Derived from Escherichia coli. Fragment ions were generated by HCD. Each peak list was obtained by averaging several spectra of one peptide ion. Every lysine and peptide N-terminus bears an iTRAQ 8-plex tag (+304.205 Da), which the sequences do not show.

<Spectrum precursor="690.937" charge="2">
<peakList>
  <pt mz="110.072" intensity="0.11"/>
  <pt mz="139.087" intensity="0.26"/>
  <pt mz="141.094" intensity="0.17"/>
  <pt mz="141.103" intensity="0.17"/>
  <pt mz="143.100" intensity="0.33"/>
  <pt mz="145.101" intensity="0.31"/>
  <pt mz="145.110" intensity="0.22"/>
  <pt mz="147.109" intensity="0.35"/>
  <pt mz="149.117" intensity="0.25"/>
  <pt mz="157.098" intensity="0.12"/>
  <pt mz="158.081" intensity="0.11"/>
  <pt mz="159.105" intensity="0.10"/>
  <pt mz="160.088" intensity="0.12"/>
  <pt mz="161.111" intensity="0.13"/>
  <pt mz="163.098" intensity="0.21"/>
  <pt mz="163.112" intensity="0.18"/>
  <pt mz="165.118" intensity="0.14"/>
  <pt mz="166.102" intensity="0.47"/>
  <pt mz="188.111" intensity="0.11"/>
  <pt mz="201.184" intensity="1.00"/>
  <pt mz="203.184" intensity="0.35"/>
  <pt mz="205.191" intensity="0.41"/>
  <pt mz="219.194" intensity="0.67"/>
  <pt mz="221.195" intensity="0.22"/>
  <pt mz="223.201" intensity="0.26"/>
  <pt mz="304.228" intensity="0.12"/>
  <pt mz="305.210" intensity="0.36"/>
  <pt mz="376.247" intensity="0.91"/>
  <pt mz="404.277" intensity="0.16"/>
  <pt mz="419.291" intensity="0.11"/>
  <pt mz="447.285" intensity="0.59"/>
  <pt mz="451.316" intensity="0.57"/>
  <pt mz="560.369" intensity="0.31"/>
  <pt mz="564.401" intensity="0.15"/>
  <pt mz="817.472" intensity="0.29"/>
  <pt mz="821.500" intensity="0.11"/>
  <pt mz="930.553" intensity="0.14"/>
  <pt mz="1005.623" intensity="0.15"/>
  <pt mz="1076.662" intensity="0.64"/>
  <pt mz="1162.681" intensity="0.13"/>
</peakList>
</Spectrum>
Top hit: AALEQLK
Posterior probability: 0.99
Molecular formula: C48[13C]14H109N15[15N]2O17
Bonds covered: 5 of 6
Order taken from the database: E4-Q5
Labelled peaks: 305.210 is tag ion; 376.247 is b1; 419.291 is a2; 447.285 is b2; 451.316 is y1; 560.369 is b3; 564.401 is y2; 817.472 is b5; 821.500 is y4; 930.553 is b6; 1005.623 is y6